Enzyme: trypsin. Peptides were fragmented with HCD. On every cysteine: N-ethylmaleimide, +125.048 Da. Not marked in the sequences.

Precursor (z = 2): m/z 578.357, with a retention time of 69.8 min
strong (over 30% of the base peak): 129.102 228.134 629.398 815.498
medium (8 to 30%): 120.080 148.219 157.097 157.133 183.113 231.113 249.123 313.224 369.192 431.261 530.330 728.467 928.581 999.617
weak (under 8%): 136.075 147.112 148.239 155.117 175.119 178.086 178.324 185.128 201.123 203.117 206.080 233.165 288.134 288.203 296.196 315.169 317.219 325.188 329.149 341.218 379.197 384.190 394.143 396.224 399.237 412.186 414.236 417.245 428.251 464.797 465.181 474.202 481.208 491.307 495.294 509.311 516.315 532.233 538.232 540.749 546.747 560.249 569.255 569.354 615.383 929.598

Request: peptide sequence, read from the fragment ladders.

Precursor at m/z 578.357 and 2+, hence neutral mass 1154.699 Da.

Start at 19.018 (water plus a proton) and follow the y series from the C-terminus:
y1 147.112: +128.094 = K
y3 317.219: +170.107 = a gap that could be A + V, or G + L/I
y4 431.261: +114.042 = N
y5 530.330: +99.069 = V
y6 629.398: +99.068 = V
y7 728.467: +99.069 = V
y8 815.498: +87.031 = S
y9 928.581: +113.083 = L/I
y10 999.617: +71.036 = A
Gap from the last y ion to MH+: 156.09 = a gap that could be R, or G + V

b series, read from the N-terminus, beginning at a proton (1.007):
b(n) 157.097: +156.090 = a gap that could be R, or G + V
b(n) 228.134: +71.037 = A
b(n) 341.218: +113.084 = L/I
b(n) 428.251: +87.033 = S

Sequence with mass gaps: <gap 156.090>ALSVVVN<gap 170.107>K. L is written for L/I.

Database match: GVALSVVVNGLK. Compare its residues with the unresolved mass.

The gap of 156.090 is GV, calculated 156.090.
The gap of 170.107 is GL, calculated 170.106.
The whole peptide comes to 1154.702 Da, against 1154.699 measured.

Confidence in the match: confident
Explained peaks: a2+ (129.10), y1+ (147.11), b2+ (157.10), int(AL-CO) (157.13), int(LS-H2O) (183.11), int(AL) (185.13), int(LS) (201.12), b3+ (228.13), a4+ (313.22), y3+ (317.22), b4+ (341.22), y4-NH3+ (414.24), b5+ (428.25), y4+ (431.26), y9++ (464.80), y10-H2O++ (491.31), b6-H2O+ (509.31), y5+ (530.33), precursor-H2O++ (569.35), y6+ (629.40), y7+ (728.47), y8+ (815.50), y9+ (928.58), y10+ (999.62)